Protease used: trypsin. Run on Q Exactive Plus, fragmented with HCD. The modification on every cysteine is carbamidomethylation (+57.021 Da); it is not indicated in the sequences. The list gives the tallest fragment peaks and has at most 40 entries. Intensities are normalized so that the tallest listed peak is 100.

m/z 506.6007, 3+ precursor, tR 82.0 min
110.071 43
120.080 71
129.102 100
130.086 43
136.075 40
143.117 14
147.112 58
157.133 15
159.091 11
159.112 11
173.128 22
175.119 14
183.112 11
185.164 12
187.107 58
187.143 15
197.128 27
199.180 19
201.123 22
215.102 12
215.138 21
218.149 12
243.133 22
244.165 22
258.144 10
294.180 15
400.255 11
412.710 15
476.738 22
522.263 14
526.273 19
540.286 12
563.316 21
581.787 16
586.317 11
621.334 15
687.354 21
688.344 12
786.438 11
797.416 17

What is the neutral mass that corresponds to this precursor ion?
A neutral mass of 1516.780 Da follows from (m/z − 1.00728) × 3.

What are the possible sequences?
[-17.0265]-QLLEVGAHFGHQAK
Reliability: 99%

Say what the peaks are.
y1 = 147.112, y2 = 218.149, y5 = 540.286, y6 = 687.354, y7^2 = 412.710, y9^2 = 476.738, y10^2 = 526.273, y1-H2O = 129.102, y1-NH3 = 130.086, y2-NH3 = 201.123, y11-H2O^2 = 581.787, a2 = 197.128, int LE-CO = 215.138, int LE = 243.133, imm H = 110.071, imm F = 120.080
Probably mixed in: HGDLVVITVGEPVGK, 3+, precursor 507.29. Ions: y4 = 400.255, b5 = 522.263, y6 = 586.317, b6 = 621.334